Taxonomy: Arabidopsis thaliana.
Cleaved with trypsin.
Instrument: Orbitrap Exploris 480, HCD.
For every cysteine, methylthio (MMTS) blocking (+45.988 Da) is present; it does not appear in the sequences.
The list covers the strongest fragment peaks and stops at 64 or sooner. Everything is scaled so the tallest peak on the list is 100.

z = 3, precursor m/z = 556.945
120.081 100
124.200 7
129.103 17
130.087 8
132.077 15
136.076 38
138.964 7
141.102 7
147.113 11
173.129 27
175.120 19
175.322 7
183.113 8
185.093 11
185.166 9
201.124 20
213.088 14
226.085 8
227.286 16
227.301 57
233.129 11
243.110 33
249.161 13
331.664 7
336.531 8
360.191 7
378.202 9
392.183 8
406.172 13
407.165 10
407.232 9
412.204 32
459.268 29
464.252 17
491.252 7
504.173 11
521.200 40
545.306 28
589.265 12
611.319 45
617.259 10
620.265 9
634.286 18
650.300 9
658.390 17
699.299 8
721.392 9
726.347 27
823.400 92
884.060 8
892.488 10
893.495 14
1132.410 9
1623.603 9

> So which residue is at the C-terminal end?
It is lysine (K).

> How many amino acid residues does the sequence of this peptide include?
Residue count: 14.

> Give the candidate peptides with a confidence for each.
NQYDIVLPDFGPYK
Estimated confidence: secure

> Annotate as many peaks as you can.
ion	m/z
immonium F	120.081
y1-H2O	129.103
y1-NH3	130.087
immonium Y	136.076
y1	147.113
int PD-CO	185.093
int PD	213.088
b2-NH3	226.085
b2	243.110
int YDI	392.183
b3	406.172
y3	407.232
y7²⁺	412.204
y4	464.252
int YDIV	491.252
b4-NH3	504.173
b4	521.200
y5	611.319
b5-NH3	617.259
b5	634.286
y6	726.347
y7	823.400

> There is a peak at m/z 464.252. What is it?
m/z 464.252 is due to y4, that is, the last 4 residues (GPYK), charge 1+.

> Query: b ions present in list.
b2, b3, b4 and b5.

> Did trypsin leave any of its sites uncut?
There are none.